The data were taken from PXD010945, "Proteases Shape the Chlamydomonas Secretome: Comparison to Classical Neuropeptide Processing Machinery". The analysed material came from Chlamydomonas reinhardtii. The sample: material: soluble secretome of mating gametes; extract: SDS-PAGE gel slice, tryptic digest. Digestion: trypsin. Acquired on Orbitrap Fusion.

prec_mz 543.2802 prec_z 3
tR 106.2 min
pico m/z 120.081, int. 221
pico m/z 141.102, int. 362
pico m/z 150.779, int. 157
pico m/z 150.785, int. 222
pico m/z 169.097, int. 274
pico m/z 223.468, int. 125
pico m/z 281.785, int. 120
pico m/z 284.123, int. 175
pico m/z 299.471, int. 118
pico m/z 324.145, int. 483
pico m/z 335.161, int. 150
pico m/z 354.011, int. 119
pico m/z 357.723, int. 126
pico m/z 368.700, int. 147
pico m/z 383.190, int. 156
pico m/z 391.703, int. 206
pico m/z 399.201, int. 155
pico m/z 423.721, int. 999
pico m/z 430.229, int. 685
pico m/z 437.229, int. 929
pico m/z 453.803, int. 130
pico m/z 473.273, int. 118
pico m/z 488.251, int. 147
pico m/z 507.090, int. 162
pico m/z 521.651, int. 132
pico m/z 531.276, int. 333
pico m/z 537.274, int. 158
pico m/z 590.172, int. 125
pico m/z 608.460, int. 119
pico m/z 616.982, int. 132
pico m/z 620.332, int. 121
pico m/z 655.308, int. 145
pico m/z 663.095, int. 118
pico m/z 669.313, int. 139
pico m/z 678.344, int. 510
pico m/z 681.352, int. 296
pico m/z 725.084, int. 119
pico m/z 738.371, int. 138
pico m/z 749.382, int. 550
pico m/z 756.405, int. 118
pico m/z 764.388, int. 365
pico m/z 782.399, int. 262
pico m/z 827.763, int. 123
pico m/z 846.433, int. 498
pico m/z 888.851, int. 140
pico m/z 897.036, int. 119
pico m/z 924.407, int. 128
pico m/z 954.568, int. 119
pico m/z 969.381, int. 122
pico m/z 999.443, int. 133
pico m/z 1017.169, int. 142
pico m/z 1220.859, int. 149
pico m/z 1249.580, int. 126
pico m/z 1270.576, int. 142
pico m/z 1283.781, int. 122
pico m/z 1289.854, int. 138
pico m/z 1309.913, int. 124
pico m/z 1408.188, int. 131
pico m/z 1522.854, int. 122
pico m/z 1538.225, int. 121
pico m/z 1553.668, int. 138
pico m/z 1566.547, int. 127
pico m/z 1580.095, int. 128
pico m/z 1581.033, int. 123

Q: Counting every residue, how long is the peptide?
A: A total of 14 residues.

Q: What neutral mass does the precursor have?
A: The expression (m/z − 1.00728) × 3 evaluates to 1626.819 Da.

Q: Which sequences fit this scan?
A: WHLPFTPAFTPADK
Confidence: almost certain

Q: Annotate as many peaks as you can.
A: 120.08 immonium F | 141.10 internal PA-CO | 169.10 internal PA | 284.12 internal PAD | 324.15 b(2) | 391.70 b(6) 2+ | 423.72 y(8) 2+ | 430.23 y(4) | 437.23 b(3) | 531.28 y(5) | 537.27 precursor-H2O 3+ | 678.34 y(6) | 681.35 b(5) | 749.38 y(7) | 764.39 b(6)-H2O | 782.40 b(6) | 846.43 y(8)